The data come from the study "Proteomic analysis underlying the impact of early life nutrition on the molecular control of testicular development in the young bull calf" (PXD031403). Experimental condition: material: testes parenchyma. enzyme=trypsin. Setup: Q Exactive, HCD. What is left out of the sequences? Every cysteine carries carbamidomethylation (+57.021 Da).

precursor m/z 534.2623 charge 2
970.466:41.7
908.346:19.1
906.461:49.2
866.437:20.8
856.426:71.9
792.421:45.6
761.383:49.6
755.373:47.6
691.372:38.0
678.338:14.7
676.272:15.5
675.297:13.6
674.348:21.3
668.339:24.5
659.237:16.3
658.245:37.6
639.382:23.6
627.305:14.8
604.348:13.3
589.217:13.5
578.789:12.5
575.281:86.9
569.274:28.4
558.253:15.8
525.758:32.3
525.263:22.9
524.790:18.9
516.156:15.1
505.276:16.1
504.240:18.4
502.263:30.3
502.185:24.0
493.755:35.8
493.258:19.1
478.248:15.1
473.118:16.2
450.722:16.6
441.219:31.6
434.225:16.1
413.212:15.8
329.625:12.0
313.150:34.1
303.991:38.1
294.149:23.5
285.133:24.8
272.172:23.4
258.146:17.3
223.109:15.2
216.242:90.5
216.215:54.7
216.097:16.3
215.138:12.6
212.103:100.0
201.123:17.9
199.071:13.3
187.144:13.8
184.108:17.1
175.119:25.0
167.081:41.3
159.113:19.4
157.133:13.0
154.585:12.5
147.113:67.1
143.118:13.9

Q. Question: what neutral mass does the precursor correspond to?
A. Evaluating 2 × (m/z − 1.00728) gives 1066.510 Da.

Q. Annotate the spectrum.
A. 147.113 [y1], 184.108 [a2], 212.103 [b2], 294.149 [y2], 313.150 [b3], 441.219 [y3], 502.263 [precursor-CH4SO^2], 505.276 [y4-CH4SO], 525.263 [precursor-H2O^2], 525.758 [precursor-NH3^2], 569.274 [y4], 604.348 [y5-CH4SO], 627.305 [b6], 668.339 [y5], 691.372 [y6-CH4SO], 755.373 [y6], 792.421 [y7-CH4SO], 856.426 [y7], 970.466 [y8]

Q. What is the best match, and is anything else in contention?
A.
1) PNTSVQFM[+15.9949]K (confidence 0.99)